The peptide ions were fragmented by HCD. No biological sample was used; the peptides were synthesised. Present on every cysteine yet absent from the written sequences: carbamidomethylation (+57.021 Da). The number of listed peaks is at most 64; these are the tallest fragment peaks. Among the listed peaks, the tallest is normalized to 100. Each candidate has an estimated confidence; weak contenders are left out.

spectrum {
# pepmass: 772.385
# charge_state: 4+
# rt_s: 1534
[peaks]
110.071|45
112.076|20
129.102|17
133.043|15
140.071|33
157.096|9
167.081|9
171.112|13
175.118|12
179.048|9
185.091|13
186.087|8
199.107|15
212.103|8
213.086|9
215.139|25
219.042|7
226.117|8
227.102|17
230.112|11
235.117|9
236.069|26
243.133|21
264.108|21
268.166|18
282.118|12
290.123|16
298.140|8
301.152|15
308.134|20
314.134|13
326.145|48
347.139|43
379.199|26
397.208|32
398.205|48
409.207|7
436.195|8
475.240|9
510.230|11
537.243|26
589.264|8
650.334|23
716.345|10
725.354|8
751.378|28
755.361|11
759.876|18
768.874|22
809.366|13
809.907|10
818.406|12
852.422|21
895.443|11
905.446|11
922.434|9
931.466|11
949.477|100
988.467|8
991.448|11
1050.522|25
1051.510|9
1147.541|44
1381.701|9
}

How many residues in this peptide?
Peptide length = 29 residues.

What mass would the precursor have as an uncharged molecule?
First m/z − 1.00728, then × 4: 3085.511 Da.

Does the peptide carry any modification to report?
No.

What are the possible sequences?
STHPSPPTARTSQTSVATTQTPTTLTTCR
Conf.: firm
Alternatives: nothing close

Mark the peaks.
ion	m/z
imm H	110.071
imm C(cam)	133.043
internal PS-CO	157.096
internal PS-H2O	167.081
internal VA	171.112
y1	175.118
internal PS	185.091
internal PT	199.107
b4++	212.103
internal TL	215.139
internal QT	230.112
internal HP	235.117
b3-H2O	308.134
b3	326.145
internal PSPP	379.199
y3	436.195
y8++	475.240
b5	510.230
y4	537.243
b6-H2O	589.264
y5	650.334
b14-H2O++	716.345
b14++	725.354
y6	751.378
b15++	768.874
b16++	818.406
y7	852.422
b18-H2O++	895.443
y8-H2O	931.466
y8	949.477
y9	1050.522

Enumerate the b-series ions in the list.
b3, b4, b5, b14, b15 and b16.

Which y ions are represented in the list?
y1, y3, y4, y5, y6, y7, y8 and y9.

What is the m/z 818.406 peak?
That peak, m/z 818.406, is b16++: the first 16 residues (STHPSPPTARTSQTSV), charge 2+.